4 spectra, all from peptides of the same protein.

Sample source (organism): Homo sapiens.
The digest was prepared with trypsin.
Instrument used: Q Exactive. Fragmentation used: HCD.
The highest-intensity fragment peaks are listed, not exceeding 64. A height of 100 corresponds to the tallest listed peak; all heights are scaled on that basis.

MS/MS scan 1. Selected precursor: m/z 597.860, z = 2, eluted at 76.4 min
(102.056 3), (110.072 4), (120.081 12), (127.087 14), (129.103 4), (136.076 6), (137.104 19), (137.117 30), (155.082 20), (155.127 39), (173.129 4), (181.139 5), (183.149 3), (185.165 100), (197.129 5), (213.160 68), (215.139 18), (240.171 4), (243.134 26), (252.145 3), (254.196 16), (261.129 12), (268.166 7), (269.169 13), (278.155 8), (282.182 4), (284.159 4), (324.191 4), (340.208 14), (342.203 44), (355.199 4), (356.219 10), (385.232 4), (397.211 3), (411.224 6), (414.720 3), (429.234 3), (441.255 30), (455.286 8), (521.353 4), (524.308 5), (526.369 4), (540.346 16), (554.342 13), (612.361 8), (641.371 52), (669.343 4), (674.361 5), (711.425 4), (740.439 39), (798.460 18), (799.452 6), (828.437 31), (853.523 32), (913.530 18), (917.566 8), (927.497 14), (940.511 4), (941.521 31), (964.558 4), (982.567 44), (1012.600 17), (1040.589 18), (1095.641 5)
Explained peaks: y1 +K[+8.0142] = 155.127; y2 +N = 269.169; y3 +A = 340.208; y4 +T = 441.255; y5 +I = 554.342; y6 +S = 641.371; y7 +V = 740.439; y8 +L = 853.523; y9 +E = 982.567; y10 +L = 1095.641; b2 +VL = 213.160; b3 +E = 342.203; b4 +L = 455.286; y1-18 = 137.117; y2-17 = 252.145; y9-18 = 964.558; b3-18 = 324.191; a2 = 185.165; internal IT-18 = 197.129; internal IT = 215.139; internal LE = 243.134; internal LEL = 356.219; internal ELVS = 429.234; imm. E = 102.056
Best candidate: VLELVSITANK[+8.0142] [highly likely]

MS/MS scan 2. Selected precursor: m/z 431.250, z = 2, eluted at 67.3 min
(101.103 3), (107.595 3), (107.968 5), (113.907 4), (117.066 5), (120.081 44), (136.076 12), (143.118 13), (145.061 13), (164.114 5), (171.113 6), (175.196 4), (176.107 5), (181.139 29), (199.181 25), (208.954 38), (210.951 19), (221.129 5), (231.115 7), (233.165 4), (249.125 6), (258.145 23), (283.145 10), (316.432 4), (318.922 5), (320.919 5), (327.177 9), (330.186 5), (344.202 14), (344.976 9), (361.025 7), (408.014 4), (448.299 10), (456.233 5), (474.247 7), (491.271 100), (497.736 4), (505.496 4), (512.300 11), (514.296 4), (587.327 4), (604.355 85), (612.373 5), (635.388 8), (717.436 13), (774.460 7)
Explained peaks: y1 +R[+6.0201] = 181.139; y2 +Y = 344.202; y3 +F = 491.271; y4 +I = 604.355; y5 +L = 717.436; y6 +G = 774.460; b2 +SG = 145.061; b3 +L = 258.145; y1-17 = 164.114; y2-17 = 327.177; y3-17 = 474.247; y4-17 = 587.327; a2 = 117.066; internal GL-28 = 143.118; internal GL = 171.113; imm. F = 120.081; imm. Y = 136.076
Best candidate: SGLIFYR[+6.0201] [almost certain]

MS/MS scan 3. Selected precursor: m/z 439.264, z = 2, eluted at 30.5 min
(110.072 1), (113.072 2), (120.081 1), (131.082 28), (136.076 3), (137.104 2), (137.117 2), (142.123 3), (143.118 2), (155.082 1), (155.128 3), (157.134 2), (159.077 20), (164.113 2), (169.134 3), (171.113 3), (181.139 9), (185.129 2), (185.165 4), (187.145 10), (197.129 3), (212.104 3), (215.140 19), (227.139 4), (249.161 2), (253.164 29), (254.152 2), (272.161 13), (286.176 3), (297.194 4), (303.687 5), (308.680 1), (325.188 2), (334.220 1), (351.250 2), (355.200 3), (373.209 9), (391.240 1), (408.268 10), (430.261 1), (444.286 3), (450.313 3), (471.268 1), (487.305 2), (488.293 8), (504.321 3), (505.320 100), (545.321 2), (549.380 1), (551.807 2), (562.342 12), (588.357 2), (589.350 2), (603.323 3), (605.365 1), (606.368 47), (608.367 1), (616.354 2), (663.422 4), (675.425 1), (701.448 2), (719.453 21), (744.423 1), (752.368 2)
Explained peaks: y1 +R[+6.0201] = 181.139; y4 +GGL = 408.268; y5 +P = 505.320; y5^2+ = 253.164; y6 +T = 606.368; y6^2+ = 303.687; y7 +I = 719.453; b2 +SA = 159.077; b3 +I = 272.161; b4 +T = 373.209; y1-17 = 164.113; y3-17 = 334.220; y4-17 = 391.240; y5-17 = 488.293; y6-18 = 588.357; y7-18 = 701.448; b3-18 = 254.152; b4-18 = 355.200; a2 = 131.082; precursor-18^2+ = 430.261; internal GL-28 = 143.118; internal PG = 155.082; internal AI-28 = 157.134; internal GL = 171.113; internal AI = 185.129; internal IT-28 = 187.145; internal IT-18 = 197.129; internal PGG = 212.104; internal IT = 215.140; internal AIT = 286.176; internal PGGL = 325.188
Best candidate: SAITPGGLR[+6.0201] [almost certain]

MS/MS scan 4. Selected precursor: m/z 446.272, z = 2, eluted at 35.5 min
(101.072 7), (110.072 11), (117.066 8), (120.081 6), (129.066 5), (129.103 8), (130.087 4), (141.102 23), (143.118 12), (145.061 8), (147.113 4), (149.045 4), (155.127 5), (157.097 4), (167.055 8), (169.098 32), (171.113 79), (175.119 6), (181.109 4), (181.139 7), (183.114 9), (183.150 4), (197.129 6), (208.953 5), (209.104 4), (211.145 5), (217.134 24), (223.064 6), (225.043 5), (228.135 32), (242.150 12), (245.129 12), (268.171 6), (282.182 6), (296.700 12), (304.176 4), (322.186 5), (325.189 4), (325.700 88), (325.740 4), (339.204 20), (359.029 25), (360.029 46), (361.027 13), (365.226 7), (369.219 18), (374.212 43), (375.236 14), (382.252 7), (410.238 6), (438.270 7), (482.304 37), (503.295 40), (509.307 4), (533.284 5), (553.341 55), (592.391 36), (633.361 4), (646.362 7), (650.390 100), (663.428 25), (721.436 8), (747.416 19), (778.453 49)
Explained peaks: y1 +R[+6.0201] = 181.139; y2 +S = 268.171; y3 +T = 369.219; y4 +L = 482.304; y5 +A = 553.341; y6 +P = 650.390; y6^2+ = 325.700; y7 +A = 721.436; y8 +G = 778.453; b2 +LG = 171.113; b3 +A = 242.150; b4 +P = 339.204; b5 +A = 410.238; y6-17 = 633.361; a2 = 143.118; internal GA-28 = 101.072; internal GA = 129.066; internal AP-28 = 141.102; internal AP = 169.098; internal PAL = 282.182
Best candidate: LGAPALTSR[+6.0201] [almost certain]

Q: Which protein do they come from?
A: Serine hydroxymethyltransferase, mitochondrial (SHMT2, P34897).

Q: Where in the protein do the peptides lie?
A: SGLIFYR (287-293), VLELVSITANK (399-409), SAITPGGLR (417-425), LGAPALTSR (426-434).

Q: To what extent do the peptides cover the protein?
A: In residues: 36 of 504, or 7%.